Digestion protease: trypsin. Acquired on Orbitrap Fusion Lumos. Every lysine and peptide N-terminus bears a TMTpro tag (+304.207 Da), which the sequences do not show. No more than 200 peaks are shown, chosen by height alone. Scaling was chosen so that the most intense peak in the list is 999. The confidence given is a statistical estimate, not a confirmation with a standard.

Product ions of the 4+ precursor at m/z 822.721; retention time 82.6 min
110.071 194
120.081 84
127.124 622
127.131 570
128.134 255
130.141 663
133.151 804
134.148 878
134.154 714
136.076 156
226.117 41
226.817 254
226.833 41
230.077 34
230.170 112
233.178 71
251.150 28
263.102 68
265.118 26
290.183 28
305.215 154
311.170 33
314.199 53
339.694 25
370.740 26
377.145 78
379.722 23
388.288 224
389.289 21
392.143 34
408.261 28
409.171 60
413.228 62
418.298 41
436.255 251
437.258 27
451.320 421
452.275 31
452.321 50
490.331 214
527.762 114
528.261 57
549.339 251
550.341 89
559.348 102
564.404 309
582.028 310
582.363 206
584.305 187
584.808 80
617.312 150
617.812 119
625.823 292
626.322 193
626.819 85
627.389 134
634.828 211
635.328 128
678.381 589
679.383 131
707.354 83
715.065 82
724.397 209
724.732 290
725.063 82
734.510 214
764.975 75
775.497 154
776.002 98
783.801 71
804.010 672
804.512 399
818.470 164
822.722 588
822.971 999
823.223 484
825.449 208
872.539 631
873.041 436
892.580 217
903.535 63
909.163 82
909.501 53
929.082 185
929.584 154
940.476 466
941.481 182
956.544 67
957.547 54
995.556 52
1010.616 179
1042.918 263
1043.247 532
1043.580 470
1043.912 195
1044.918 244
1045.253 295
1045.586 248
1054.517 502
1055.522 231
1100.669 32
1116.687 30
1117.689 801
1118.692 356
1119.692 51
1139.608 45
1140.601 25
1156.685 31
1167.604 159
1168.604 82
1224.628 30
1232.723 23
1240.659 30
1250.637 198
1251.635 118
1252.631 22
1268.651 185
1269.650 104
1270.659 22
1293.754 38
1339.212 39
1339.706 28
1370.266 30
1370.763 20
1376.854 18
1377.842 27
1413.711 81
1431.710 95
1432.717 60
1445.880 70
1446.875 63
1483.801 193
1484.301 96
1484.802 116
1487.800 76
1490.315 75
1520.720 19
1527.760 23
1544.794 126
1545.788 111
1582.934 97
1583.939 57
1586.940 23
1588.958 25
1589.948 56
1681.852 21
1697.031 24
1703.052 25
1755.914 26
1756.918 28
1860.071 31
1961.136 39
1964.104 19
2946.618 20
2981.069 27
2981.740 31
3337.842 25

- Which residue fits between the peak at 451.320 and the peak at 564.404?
  For a gap of 113.084, the match is leucine or isoleucine (L/I), with residue mass 113.084.

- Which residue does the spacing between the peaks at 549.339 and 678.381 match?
  The difference is 129.042, which corresponds to glutamate (E), residue mass 129.043.

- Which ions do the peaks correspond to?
  110.07 H immonium; 120.08 F immonium; 127.12 reporter; 127.13 reporter; 128.13 reporter; 130.14 reporter; 133.15 reporter; 134.15 reporter; 134.15 reporter; 136.08 Y immonium; 226.12 internal-PQ; 230.08 internal-DN; 251.15 internal-LH; 263.10 internal-FD; 265.12 internal-TY; 305.22 whole tag; 377.15 internal-FDN; 392.14 internal-EFD; 408.26 a1; 436.26 b1; 437.26 b1 isotope; 451.32 y1; 452.32 y1 isotope; 490.33 internal-GK; 549.34 b2; 550.34 b2 isotope; 559.35 y8(2+); 564.40 y2; 582.03 y11(3+); 582.36 y11(3+) isotope; 627.39 internal-HGK; 678.38 b3; 679.38 b3 isotope; 724.40 b13(3+); 724.73 b13(3+) isotope; 725.06 b13(3+) 2nd isotope; 734.51 y4; 775.50 y9(2+); 776.00 y9(2+) isotope; 804.01 y10(2+); 804.51 y10(2+) isotope; 818.47 p-NH3(4+); 822.72 p(4+); 822.97 p(4+) isotope; 823.22 p(4+) 2nd isotope; 825.45 b4; 872.54 y11(2+); 873.04 y11(2+) isotope; 892.58 y6; 929.08 y12(2+); 929.58 y12(2+) isotope; 940.48 b5; 941.48 b5 isotope; 1010.62 y13(2+); 1054.52 b6; 1055.52 b6 isotope; 1100.67 y8-NH3; 1117.69 y8; 1118.69 y8 isotope; 1119.69 y8 2nd isotope; 1139.61 a7; 1167.60 b7; 1168.60 b7 isotope; 1240.66 a8; 1250.64 b8-H2O; 1251.64 b8-H2O isotope; 1252.63 b8-H2O 2nd isotope; 1268.65 b8; 1269.65 b8 isotope; 1270.66 b8 2nd isotope; 1370.27 y19(2+); 1370.76 y19(2+) isotope; 1413.71 b9-H2O; 1431.71 b9; 1432.72 b9 isotope; 1527.76 b10-NH3; 1544.79 b10; 1545.79 b10 isotope; 1681.85 b11

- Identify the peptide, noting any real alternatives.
  MIEFDNLTYLHGKPQGTGLLK - 99%